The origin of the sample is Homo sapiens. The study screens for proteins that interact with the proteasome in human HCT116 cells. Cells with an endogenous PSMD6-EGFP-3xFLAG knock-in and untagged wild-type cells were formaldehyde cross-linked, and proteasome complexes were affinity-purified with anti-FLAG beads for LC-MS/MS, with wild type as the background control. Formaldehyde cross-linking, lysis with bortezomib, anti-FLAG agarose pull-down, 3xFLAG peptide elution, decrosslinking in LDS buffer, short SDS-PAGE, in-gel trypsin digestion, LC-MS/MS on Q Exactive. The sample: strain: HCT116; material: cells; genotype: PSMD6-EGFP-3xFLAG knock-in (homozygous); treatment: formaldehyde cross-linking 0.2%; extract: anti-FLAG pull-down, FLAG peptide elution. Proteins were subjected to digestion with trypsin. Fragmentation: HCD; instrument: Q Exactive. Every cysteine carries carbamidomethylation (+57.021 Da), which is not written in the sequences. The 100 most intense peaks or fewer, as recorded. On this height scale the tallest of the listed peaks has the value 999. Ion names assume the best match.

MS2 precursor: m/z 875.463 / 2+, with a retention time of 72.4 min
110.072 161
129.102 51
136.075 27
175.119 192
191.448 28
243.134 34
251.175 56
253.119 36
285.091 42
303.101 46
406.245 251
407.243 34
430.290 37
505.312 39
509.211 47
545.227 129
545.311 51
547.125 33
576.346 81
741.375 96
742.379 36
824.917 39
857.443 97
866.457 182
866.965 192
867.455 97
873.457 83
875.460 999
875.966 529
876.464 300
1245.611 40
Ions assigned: 110.072 [imm. H]; 175.119 [y1+]; 251.175 [b2-H2O+]; 406.245 [b3+]; 430.290 [y3+]; 505.312 [b4+]; 545.311 [y4+]; 576.346 [b5+]; 741.375 [y13++]; 866.457 [precursor-H2O++]; 866.965 [precursor-H2O++ isotope]; 873.457 [y7+]; 875.460 [precursor++]; 875.966 [precursor++ isotope]; 876.464 [precursor++ 2nd isotope]; 1245.611 [y11+]
Likeliest peptide: [Acetyl]-LLHVAVSDVNDDVRR
How sure: 90%
Close rivals: none found
PTMs: acetylation on the N-terminus | Calculated monoisotopic mass: 1748.9169 Da | Bonds covered: 8 of 14 | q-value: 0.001 | Protein match: 26S proteasome non-ATPase regulatory subunit 1 (PSMD1, Q99460) | Position in protein: 602-616 | Taxon: Homo sapiens | Neutral mass: 1748.911 Da | Stretches of unproven order: L1-L2, V6-D8, V9-D11, V13-R14